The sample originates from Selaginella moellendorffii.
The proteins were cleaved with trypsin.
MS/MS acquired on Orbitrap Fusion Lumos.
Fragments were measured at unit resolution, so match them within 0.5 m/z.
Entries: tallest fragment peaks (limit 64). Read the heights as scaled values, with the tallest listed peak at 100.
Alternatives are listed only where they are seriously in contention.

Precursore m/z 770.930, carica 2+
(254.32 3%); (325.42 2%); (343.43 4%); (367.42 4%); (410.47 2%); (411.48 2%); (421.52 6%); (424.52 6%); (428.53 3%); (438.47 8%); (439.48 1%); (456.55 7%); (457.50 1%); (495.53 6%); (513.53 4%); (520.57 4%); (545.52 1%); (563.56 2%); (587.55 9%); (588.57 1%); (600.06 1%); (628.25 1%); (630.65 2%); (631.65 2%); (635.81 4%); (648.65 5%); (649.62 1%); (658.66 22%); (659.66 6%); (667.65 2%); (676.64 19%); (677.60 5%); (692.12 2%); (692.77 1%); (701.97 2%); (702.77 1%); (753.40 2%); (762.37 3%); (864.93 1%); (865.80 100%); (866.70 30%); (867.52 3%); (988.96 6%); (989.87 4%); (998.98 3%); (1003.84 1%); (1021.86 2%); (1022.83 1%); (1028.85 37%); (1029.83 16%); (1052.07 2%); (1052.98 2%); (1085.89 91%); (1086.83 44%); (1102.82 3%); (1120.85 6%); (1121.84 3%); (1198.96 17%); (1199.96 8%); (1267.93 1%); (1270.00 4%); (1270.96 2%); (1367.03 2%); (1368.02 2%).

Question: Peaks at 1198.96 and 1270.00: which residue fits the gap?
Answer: Subtraction gives 71.04, which matches the residue mass of alanine (A) (71.04).

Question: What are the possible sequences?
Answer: ASIALGYPTFVFVR 0.99

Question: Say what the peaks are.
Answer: 421.52 y3 | 520.57 y4 | 667.65 y5 | 865.80 y7 | 1028.85 y8 | 1085.89 y9 | 1198.96 y10 | 1270.00 y11 | 635.81 y11²⁺ | 692.12 y12²⁺ | 343.43 b4 | 456.55 b5 | 513.53 b6 | 676.64 b7 | 1021.86 b10 | 1120.85 b11 | 1267.93 b12 | 1367.03 b13 | 424.52 y7-H2O²⁺ | 254.32 b3-H2O | 325.42 b4-H2O | 438.47 b5-H2O | 495.53 b6-H2O | 658.66 b7-H2O | 1102.82 b11-H2O | 428.53 a5 | 648.65 a7 | 762.37 parent-H2O²⁺ | 439.48 b5-H2O M+1 | 457.50 b5 M+1 | 659.66 b7-H2O M+1 | 677.60 b7 M+1 | 866.70 y7 M+1 | 1022.83 b10 M+1 | 1029.83 y8 M+1 | 1086.83 y9 M+1 | 1121.84 b11 M+1 | 1199.96 y10 M+1 | 1270.96 y11 M+1 | 1368.02 b13 M+1